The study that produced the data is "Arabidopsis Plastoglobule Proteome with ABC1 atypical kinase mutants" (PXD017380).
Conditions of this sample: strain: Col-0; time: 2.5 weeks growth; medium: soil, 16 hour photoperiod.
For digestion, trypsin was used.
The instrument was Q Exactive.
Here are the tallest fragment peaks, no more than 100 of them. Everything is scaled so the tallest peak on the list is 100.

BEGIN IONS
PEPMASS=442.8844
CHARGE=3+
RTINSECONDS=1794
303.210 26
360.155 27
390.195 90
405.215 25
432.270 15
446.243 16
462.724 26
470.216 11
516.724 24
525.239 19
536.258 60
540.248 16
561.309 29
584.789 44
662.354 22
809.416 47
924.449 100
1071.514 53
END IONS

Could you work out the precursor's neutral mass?
That works out to 1325.631 Da: (m/z − 1.00728) × 3.

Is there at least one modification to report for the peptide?
No modification to report.

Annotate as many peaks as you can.
303.210 = y2 +KR, 561.309 = y4 +EE, 662.354 = y5 +T, 809.416 = y6 +F, 405.215 = y6(2+), 924.449 = y7 +D, 462.724 = y7(2+), 1071.514 = y8 +F, 536.258 = y8(2+), 584.789 = y9(2+) +P, 390.195 = y9(3+), 360.155 = internal PFD

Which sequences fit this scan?
GTPFDFTEEKR
Certainty: 99%
Other contenders: none found